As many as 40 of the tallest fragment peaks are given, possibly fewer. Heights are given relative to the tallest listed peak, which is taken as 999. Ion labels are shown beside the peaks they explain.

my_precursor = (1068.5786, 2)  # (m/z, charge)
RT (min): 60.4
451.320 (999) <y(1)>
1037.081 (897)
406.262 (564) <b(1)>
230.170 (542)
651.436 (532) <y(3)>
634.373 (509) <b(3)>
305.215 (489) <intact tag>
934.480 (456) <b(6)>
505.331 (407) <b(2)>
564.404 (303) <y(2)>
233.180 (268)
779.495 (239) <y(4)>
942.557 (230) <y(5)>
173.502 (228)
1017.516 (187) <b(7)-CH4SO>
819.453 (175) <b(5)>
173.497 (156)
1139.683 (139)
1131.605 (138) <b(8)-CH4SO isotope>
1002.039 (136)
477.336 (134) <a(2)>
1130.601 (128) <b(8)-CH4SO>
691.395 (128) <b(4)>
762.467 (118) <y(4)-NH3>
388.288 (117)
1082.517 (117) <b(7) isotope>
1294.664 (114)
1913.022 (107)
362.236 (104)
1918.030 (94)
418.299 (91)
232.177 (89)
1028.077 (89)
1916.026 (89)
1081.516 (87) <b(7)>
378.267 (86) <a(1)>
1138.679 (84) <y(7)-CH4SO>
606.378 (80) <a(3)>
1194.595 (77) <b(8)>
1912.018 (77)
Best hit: [TMTpro]-TVEGQDM[Oxidation]LYQSLK[TMTpro]
Probability: 99%
Theoretical neutral mass: 2135.1430 Da
Mass error: -0.1 ppm
Species: Rattus norvegicus
Observed mass: 2135.143 Da
Stretches of unproven order: none

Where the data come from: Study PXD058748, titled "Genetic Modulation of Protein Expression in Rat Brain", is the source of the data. Material from Rattus norvegicus was analysed. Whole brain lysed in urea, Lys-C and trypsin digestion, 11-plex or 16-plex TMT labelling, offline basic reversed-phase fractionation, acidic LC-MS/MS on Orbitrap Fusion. Conditions of this sample: material: whole brain. Enzymatic digestion was performed using trypsin. Acquisition: HCD on Orbitrap Fusion.